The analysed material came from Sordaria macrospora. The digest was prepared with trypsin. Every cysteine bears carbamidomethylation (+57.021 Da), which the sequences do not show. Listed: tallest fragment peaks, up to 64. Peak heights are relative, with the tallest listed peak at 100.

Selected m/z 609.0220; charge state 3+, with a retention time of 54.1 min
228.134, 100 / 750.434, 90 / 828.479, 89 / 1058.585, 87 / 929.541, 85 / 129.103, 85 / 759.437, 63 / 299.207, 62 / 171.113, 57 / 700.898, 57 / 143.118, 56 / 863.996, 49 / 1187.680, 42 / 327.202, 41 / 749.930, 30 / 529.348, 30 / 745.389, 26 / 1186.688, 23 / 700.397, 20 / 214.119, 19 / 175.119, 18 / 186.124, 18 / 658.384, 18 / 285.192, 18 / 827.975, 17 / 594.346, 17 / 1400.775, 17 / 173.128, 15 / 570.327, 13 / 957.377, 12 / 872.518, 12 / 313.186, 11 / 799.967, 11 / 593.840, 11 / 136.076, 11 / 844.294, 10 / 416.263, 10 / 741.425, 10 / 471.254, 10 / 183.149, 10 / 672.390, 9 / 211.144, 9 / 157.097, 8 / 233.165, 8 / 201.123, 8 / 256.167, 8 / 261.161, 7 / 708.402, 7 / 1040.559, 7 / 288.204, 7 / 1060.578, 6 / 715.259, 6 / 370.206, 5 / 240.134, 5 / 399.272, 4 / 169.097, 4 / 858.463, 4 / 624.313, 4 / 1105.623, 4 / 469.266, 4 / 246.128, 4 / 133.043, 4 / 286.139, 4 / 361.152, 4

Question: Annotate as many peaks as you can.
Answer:
y1 +R 175.119
y2 +L 288.204
y3 +Q 416.263
y4 +L 529.348
y5 +E 658.384
y6 +T 759.437
y7 +I 872.518
y8 +G 929.541
y9 +E 1058.585
y10 +K 1186.688
y10²⁺ 593.840
y13²⁺ +GGV 700.397
y14²⁺ +V 749.930
y16²⁺ +GV 827.975
b2 +VA 171.113
b3 +G 228.134
b4 +V 327.202
y6-H2O 741.425
y9-H2O 1040.559
a2 143.118
a4 299.207
internal-GV-CO 129.103
internal-GV 157.097
internal-VGG 214.119
internal-GVV 256.167
internal-GVK 285.192
internal-GVVG 313.186

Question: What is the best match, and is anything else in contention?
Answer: VAGVVGGVKEGITELQLR - secure